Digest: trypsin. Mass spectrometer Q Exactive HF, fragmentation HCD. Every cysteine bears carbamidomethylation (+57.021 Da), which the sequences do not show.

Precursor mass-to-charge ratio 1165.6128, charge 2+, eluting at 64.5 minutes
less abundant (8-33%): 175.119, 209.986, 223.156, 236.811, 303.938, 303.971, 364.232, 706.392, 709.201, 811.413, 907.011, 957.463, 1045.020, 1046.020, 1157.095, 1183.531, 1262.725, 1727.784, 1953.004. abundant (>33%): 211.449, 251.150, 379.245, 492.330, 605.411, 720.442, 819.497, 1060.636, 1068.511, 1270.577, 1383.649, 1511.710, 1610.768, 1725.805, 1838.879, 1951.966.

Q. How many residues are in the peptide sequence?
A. 20 amino acid residues.

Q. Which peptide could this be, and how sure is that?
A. KLHIIDVQLSDAGEYTCVLR
Confidence: 99%

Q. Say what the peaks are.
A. 1725.805 y15, 1838.879 y16, 1068.511 y9, 1270.577 y11, 1511.710 y13, 1383.649 y12, 492.330 b4, 1610.768 y14, 605.411 b5, 251.150 internal LH, 379.245 b3, 819.497 b7, 720.442 b6, 1951.966 y17, 1060.636 b9, 1157.095 parent-NH3++, 811.413 y6, 175.119 y1, 364.232 internal LHI, 1262.725 b11, 1183.531 y10, 1045.020 y18++, 223.156 internal LH-CO

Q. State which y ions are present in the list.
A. y1, y6, y9, y10, y11, y12, y13, y14, y15, y16, y17 and y18.

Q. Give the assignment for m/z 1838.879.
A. m/z 1838.879, ion y16, the last 16 residues (IDVQLSDAGEYTCVLR), charge 1+.

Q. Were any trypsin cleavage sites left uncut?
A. The sequence shows 1: after K1.